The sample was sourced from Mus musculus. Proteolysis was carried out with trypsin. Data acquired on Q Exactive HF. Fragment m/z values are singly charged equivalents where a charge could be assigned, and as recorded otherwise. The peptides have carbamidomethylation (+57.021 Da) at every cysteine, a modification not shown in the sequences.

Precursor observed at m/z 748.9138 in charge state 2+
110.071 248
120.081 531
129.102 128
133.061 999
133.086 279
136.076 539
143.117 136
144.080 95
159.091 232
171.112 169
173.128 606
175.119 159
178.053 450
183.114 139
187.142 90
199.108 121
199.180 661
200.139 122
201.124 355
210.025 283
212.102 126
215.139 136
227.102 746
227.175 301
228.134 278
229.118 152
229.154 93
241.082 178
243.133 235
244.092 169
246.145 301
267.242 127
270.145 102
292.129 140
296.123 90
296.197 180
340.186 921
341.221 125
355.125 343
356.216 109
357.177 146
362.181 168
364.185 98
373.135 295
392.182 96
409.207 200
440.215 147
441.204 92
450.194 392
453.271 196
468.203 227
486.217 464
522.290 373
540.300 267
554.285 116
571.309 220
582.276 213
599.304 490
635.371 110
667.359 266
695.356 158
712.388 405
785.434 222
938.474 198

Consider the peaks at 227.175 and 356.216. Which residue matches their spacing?
The observed gap, 129.041, agrees with the residue mass of glutamate (E), 129.043.

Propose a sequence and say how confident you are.
IIEENIPELLSLN
Confidence: almost certain, 99%
Alternatives: none found

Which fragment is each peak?
133.061 y1+, 199.180 a2+, 227.175 b2+, 228.134 y2-H2O+, 229.118 y2-NH3+, 246.145 y2+, 340.186 internal IPE, 355.125 internal EEN-H2O, 356.216 b3+, 357.177 internal ENI, 373.135 internal EEN, 453.271 internal IPEL, 486.217 internal IEEN, 540.300 internal PELLS, 571.309 a5+, 582.276 b5-NH3+, 599.304 b5+, 695.356 b6-NH3+, 712.388 b6+, 785.434 y7+, 938.474 b8+

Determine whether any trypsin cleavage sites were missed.
No.

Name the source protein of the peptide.
Nuclear RNA export factor 1 (Nxf1, Q99JX7), residues 258 to 270.